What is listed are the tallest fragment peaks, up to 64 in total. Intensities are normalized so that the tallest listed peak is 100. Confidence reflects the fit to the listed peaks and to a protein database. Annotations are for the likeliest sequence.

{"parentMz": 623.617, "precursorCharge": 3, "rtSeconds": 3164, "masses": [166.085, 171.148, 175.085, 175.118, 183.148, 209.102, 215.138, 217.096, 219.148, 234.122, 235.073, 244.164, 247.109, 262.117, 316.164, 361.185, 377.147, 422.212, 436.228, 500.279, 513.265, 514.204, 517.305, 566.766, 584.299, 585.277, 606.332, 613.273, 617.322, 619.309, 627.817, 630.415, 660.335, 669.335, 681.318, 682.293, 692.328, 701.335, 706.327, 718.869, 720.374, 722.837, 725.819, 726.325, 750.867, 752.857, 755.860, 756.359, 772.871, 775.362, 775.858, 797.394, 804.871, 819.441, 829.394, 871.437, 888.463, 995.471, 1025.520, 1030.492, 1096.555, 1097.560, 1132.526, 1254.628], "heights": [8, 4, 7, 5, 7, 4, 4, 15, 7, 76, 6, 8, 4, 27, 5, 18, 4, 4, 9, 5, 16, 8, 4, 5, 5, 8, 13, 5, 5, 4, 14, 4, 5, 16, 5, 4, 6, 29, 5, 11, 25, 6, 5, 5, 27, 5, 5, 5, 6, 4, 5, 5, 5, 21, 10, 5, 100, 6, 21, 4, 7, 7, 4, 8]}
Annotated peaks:
m/z 175.118: y1
m/z 436.228: y3
m/z 606.332: y5
m/z 720.374: y6
m/z 819.441: y7
m/z 1132.526: y9
m/z 566.766: y9++
m/z 681.318: y12++
m/z 262.117: b2
m/z 361.185: b3
m/z 234.122: a2
m/z 377.147: internal M(+15.99)SAA
Sequence: NFVM(+15.99)SAAH(+15.99)C(+57.02)VNGLNFR (0.75); else anything else (0.25)
Measured neutral mass: 1867.829 Da

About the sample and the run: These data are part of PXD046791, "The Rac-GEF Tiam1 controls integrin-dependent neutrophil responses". This one is from Mus musculus. Digested with trypsin. Fragmentation by HCD; spectra measured on Orbitrap Fusion Lumos.